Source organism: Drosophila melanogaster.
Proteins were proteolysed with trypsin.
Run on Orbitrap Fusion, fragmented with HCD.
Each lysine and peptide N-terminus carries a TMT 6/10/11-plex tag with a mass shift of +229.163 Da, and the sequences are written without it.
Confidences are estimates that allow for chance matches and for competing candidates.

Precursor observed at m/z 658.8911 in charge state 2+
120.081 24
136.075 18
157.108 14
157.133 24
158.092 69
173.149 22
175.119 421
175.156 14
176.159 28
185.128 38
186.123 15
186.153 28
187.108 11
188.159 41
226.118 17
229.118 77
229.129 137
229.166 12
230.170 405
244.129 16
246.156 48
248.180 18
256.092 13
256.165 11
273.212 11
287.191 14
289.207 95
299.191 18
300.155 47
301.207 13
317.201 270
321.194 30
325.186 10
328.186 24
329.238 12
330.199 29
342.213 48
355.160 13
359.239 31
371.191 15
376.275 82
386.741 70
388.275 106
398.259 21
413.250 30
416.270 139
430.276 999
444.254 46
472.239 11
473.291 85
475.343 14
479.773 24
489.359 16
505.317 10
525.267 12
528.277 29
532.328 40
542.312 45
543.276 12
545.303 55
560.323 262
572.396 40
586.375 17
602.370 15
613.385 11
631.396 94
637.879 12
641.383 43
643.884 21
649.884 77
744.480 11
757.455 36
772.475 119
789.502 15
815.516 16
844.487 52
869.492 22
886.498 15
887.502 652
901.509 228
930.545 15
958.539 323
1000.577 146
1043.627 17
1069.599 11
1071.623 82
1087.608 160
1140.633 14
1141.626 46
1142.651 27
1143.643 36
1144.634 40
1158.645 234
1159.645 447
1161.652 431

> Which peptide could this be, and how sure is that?
SVGSVIDALAR, probability 0.99

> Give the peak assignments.
mz,ion
157.11,y1-H2O
157.13,internal AL-CO
158.09,y1-NH3
175.12,y1
185.13,internal AL
187.11,internal SV
226.12,internal VGS-H2O
229.12,internal ID
229.13,y2-NH3
230.17,tag ion
244.13,internal VGS
246.16,y2
256.17,internal ALA
289.21,a1
300.16,internal IDA
317.20,b1
328.19,internal VID
342.21,y3-NH3
359.24,y3
371.19,internal DALA
388.28,a2
398.26,b2-H2O
413.25,y4-NH3
416.27,b2
430.28,y4
473.29,b3
528.28,y5-NH3
532.33,a4
542.31,b4-H2O
545.30,y5
560.32,b4
641.38,b5-H2O
649.88,parent-H2O++
744.48,a6
757.46,y7
772.48,b6
844.49,y8
869.49,b7-H2O
887.50,b7
901.51,y9
930.55,a8
958.54,b8
1000.58,y10
1043.63,a9
1071.62,b9
1142.65,b10

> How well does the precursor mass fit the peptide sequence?
The calculated value is m/z 658.8904, and the resulting error is +1.1 ppm.

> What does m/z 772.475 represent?
That peak, m/z 772.475, is b6: the first 6 residues (SVGSVI), charge 1+.

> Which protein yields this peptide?
Uncharacterized protein, isoform B (Dmel\CG7408, Q9VVM1), residues 271 to 281; number of other genes with the same peptide: 1.